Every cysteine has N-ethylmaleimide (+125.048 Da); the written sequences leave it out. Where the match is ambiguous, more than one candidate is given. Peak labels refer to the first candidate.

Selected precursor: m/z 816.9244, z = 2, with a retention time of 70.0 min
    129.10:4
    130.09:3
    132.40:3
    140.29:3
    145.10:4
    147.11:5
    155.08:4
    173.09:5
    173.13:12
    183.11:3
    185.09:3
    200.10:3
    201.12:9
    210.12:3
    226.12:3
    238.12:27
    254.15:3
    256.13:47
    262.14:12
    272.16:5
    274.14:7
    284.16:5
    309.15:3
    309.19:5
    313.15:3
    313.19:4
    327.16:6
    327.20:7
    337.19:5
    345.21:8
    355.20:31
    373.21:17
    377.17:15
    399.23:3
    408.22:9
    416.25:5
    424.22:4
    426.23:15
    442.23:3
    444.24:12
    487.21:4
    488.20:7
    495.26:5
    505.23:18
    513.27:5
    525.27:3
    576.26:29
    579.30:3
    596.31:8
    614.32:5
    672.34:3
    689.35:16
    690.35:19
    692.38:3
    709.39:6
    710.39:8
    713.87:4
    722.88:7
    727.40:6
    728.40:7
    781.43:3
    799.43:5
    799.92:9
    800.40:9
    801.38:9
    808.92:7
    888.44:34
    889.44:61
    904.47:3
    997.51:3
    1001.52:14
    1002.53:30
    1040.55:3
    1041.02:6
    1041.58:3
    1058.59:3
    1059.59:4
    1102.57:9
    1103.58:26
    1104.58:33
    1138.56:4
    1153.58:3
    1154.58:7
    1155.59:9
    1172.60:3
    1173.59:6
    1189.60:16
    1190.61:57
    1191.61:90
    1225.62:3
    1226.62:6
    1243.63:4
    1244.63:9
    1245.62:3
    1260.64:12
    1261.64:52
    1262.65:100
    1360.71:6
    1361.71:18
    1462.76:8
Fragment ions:
147.11	y1
262.14	y2
377.17	y3
505.23	y4
576.26	y5
689.35	y6
888.44	y8
1001.52	y9
1102.57	y10
1189.60	y11
1260.64	y12
173.09	b2
274.14	b3
373.21	b4
444.24	b5
129.10	y1-H2O
130.09	y1-NH3
487.21	y4-H2O
488.20	y4-NH3
155.08	b2-H2O
256.13	b3-H2O
355.20	b4-H2O
426.23	b5-H2O
513.27	b6-H2O
614.32	b7-H2O
727.40	b8-H2O
145.10	a2
345.21	a4
416.25	a5
254.15	int TVA-H2O
272.16	int TVA
313.19	int LAQ
Sequences that fit:
1. ATTVASTLAQLAQDDK - very strong, 99%
Chemical formula: C68H117N19O27 | Monoisotopic mass: 1631.8366 Da | Error: -1.5 ppm | Explained intensity: 32% | Cleavages seen: 13 of 15 | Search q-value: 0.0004 | Observed mass: 1631.834 Da

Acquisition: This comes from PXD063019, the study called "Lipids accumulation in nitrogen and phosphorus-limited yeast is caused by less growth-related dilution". The study covers Yarrowia lipolytica and Rhodotorula toruloides. Proteolysis: trypsin. Fragmentation = HCD.